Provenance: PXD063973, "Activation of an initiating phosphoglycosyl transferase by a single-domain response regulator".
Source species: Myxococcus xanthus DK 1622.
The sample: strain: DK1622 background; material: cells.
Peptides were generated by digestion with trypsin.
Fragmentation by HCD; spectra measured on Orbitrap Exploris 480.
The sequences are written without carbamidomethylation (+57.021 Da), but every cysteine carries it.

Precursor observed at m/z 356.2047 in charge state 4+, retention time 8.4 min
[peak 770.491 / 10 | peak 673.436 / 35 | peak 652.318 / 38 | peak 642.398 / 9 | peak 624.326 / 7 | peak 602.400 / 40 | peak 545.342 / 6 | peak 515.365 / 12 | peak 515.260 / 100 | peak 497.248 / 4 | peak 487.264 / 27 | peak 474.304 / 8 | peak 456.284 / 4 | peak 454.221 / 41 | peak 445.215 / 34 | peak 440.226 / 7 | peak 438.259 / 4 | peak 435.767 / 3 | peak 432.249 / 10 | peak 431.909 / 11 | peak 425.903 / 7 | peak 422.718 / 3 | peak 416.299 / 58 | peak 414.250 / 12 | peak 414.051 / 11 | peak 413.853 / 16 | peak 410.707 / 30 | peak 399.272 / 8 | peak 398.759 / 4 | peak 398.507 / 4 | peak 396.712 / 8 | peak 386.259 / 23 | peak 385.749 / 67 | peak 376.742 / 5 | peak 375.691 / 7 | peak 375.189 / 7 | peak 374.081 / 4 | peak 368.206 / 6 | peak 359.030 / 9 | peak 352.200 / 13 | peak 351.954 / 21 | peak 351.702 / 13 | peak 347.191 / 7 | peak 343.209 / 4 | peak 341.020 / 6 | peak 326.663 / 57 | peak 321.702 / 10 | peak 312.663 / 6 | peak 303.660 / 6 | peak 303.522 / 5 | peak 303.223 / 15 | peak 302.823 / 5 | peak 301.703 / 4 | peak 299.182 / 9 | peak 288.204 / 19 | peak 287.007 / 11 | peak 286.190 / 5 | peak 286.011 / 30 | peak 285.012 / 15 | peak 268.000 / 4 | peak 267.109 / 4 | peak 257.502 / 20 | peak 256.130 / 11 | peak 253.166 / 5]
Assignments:
ion	m/z
PAS internal	256.130
y(7)(3+)	257.502
EH internal	267.109
y(2)-17	286.190
b(3)	299.182
y(5)(2+)	301.703
b(6)(2+)	326.663
precursor-18(4+)	351.702
precursor-18(4+) 13C	351.954
b(4)-18	368.206
b(7)(2+)	375.189
y(7)-18(2+)	376.742
y(7)(2+)	385.749
y(3)-17	399.272
b(8)(2+)	410.707
y(3)	416.299
b(12)(3+)	425.903
b(9)-18(2+)	445.215
b(9)(2+)	454.221
a(5)	487.264
b(5)-18	497.248
b(5)	515.260
y(4)	515.365
y(5)	602.400
a(6)	624.326
b(6)	652.318
y(6)	673.436
y(7)	770.491
Interpretation: RAASEHPASVLRK, probability 99%
Monoisotopic mass: 1420.7899 Da; Precursor error: -0.1 ppm; Share of listed intensity explained: 68%; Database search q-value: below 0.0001; Protein: D-alanine-D-alanine ligase family protein (MXAN_4097, Q1D4Z8)